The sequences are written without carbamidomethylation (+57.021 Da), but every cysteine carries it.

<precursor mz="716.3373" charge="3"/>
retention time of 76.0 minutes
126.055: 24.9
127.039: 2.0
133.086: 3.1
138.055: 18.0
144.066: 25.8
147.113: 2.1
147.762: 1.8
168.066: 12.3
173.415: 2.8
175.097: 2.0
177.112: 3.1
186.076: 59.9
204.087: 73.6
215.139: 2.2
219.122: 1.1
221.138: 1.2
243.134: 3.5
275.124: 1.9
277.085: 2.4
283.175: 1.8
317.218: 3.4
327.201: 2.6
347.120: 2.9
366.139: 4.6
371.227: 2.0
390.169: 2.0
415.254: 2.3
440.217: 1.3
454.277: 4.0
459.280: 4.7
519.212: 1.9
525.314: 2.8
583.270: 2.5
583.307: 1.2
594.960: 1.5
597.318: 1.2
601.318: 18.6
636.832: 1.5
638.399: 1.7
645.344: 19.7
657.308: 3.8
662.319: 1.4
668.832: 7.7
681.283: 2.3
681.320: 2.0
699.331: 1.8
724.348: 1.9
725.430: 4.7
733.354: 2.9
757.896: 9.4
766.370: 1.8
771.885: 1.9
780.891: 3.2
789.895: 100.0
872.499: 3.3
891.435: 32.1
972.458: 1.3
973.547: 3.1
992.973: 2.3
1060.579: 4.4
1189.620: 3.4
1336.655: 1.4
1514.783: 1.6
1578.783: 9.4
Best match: IEM(+15.99)ESTFSLAHGLK with O-linked sugar of composition HexNAc2Hex1 (+568.212 Da); the site is not settled, 90%
Fragment matches:
mz,ion
147.113,y1
317.218,y3
454.277,y4
525.314,y5
638.399,y6
725.430,y7
872.499,y8
973.547,y9
1060.579,y10
1189.620,y11
1336.655,y12
668.832,y12 2+
733.354,y13 2+
243.134,b2
390.169,b3
519.212,b4
636.832,y12-CH4SO 2+
724.348,y13-H2O 2+
215.139,a2
138.055,ox HexNAc fragment
144.066,ox HexNAc fragment
168.066,ox HexNAc-2H2O
186.076,ox HexNAc-H2O
204.087,ox HexNAc
366.139,ox HexHexNAc
789.895,Y0 2+
891.435,Y1 2+
1578.783,Y0
277.085,EM(+15.99) internal

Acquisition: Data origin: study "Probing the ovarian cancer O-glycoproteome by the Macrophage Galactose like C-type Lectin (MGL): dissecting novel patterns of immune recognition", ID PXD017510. The sample was sourced from Homo sapiens. Sample conditions: strain: OVCAR-3; material: total cell lysate; genotype: COSMC knockout (SimpleCell); medium: RPMI 1640 with 10% fetal calf serum; health: ovarian cancer; extract: VVA lectin weak affinity chromatography Tn-glycopeptide enrichment. Protease for the digest: trypsin. Acquisition: HCD on Orbitrap Fusion.